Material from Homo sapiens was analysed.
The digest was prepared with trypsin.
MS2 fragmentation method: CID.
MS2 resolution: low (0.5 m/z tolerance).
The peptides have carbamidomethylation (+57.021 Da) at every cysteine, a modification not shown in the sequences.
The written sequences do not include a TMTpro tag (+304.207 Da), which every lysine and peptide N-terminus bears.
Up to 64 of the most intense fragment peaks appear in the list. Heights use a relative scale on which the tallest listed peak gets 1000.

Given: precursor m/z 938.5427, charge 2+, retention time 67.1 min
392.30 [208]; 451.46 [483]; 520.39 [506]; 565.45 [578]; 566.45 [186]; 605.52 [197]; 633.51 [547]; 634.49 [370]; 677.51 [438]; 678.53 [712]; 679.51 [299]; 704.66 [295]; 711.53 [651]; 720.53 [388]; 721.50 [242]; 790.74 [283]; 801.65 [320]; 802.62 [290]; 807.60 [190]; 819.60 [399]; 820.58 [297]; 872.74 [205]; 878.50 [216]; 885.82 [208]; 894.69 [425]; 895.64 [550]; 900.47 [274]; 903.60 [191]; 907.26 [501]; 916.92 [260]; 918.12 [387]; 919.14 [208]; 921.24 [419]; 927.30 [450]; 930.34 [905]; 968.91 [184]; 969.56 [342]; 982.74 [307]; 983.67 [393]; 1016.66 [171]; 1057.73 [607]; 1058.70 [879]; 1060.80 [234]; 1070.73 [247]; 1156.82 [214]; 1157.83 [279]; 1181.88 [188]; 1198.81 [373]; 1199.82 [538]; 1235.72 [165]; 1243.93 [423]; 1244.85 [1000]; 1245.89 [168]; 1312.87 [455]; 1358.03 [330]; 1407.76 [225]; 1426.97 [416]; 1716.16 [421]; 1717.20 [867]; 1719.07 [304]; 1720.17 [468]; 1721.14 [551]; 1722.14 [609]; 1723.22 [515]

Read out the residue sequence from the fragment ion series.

The 2+ precursor at m/z 938.5427 corresponds to a neutral mass of 1875.071 Da.

y ladder as read from the C-terminus, with water plus a proton (19.018) as the base:
y1 451.46: +432.44 = K(+304.21)
y2 565.45: +113.99 = N
y3 678.53: +113.08 = L/I
y4 807.60: +129.07 = E
y5 894.69: +87.09 = S
y6 1057.73: +163.04 = Y
y7 1156.82: +99.09 = V
y8 1243.93: +87.11 = S
The gap from the last y ion to the whole peptide (MH+) is 632.15, which corresponds to residues not identified by this step

Take a proton (1.007) as the start and read the b series from the N-terminus:
b1 392.30: +391.29 = S with the terminal +304.21
b2 520.39: +128.09 = Q
b3 633.51: +113.12 = L/I
b4 720.53: +87.02 = S
b5 819.60: +99.07 = V
b6 982.74: +163.14 = Y
b8 1198.81: +216.07 = a gap, perhaps D + T, or E + S
Step from the last b ion to MH+ less water: 659.26 = residues not identified by this step

The assignment is SQISVYSELNK, and calculation gives its mass as 1875.060 Da. Caveat: nothing in these steps tells L from I.

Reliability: 99%
Fragment annotation: 392.30 (b_1); 451.46 (y_1); 520.39 (b_2); 565.45 (y_2); 566.45 (y_2 isotope); 605.52 (a_3); 633.51 (b_3); 678.53 (y_3); 679.51 (y_3 isotope); 720.53 (b_4); 807.60 (y_4); 819.60 (b_5); 894.69 (y_5); 982.74 (b_6); 1057.73 (y_6); 1156.82 (y_7); 1198.81 (b_8); 1243.93 (y_8)